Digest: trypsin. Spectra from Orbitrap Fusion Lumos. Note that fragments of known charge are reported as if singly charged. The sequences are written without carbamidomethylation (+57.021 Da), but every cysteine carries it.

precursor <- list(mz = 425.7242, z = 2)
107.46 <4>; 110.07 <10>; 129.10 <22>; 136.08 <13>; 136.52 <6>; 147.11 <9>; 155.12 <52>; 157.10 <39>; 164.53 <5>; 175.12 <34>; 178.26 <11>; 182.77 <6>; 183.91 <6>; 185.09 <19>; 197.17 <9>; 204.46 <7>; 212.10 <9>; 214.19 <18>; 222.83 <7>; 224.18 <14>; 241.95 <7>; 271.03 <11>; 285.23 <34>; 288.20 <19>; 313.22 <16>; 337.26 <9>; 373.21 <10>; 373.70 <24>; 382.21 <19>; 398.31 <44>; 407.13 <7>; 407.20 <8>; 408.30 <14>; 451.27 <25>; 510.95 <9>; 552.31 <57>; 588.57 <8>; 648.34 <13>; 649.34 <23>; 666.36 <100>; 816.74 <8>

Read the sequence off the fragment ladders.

With a charge of 2+, the precursor at m/z 425.7242 amounts to 849.434 Da as a neutral molecule.

y-ion series, C-terminus onward, starting at 19.018 (water plus a proton):
y1 175.12: +156.10 = R
y2 288.20: +113.08 = L/I
y3 451.27: +163.07 = Y
y4 552.31: +101.04 = T
y5 666.36: +114.05 = N
Delta (MH+ - last y): 184.08 = perhaps P + S (order unknown)

What the steps support is <184.08>NTYLR; they leave the rest open. Leu and Ile weigh the same, so both are written L.

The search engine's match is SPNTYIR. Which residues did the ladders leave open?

SP weighs 184.085, for the gap of 184.08.
Calculated mass 849.434 Da; observed 849.434 Da.

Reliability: 0.99
Fragment ions:
immonium Y	136.08
a2	157.10
y1	175.12
b2	185.09
PN internal	212.10
y2	288.20
y6-H2O++	373.21
y6-NH3++	373.70
y6++	382.21
y3	451.27
y4	552.31
y5-H2O	648.34
y5-NH3	649.34
y5	666.36